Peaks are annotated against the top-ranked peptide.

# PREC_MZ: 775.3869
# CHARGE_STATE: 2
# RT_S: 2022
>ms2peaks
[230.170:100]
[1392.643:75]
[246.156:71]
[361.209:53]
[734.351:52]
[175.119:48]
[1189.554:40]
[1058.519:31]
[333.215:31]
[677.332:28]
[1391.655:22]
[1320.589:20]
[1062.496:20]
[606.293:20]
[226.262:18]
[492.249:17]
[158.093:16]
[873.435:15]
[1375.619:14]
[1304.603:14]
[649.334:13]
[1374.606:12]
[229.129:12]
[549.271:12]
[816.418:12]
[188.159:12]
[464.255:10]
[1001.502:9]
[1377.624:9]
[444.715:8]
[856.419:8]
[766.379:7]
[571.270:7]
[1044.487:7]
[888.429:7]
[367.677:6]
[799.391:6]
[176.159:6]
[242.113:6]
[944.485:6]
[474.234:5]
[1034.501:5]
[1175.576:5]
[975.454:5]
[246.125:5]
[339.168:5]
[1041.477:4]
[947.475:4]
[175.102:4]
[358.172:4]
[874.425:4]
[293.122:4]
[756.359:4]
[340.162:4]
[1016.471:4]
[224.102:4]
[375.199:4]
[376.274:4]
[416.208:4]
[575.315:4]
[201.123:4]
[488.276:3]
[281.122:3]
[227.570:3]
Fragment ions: 175.12: y1 +R, 246.16: y2 +A, 375.20: y3 +E, 488.28: y4 +L, 575.32: y5 +S, 816.42: y8 +PGS, 873.44: y9 +G, 944.49: y10 +A, 1001.50: y11 +G, 1058.52: y12 +G, 1189.55: y13 +M, 361.21: b1 +(+229.16)-M, 492.25: b2 +M, 549.27: b3 +G, 606.29: b4 +G, 677.33: b5 +A, 734.35: b6 +G, 888.43: b8 +PG, 975.45: b9 +S, 1062.50: b10 +S, 1175.58: b11 +L, 1304.60: b12 +E, 158.09: y1-NH3, 229.13: y2-NH3, 358.17: y3-NH3, 799.39: y8-NH3, 856.42: y9-NH3, 1041.48: y12-NH3, 474.23: b2-H2O, 1044.49: b10-H2O, 333.22: a1, 464.26: a2, 649.33: a5, 766.38: precursor-H2O²⁺, 201.12: internal SL, 224.10: internal PGS-H2O, 242.11: internal PGS, 571.27: internal PGSSLE, 230.17: cleaved tag
Best hit: (+229.16)-MMGGAGPGSSLEAR (0.99)
Modifications: a TMT 6/10/11-plex tag on the N-terminus | Calculated mass: 1548.7591 Da | Mass error: +0.1 ppm | Explained intensity: 73% | Backbone bonds with an ion: 12 of 13 | Source protein: Protein Wiz (WIZ, O95785) | Protein's organism: Homo sapiens

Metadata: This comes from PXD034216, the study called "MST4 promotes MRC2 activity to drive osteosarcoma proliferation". Derived from Homo sapiens. Digestion enzyme: trypsin. Acquisition: HCD on Orbitrap Fusion.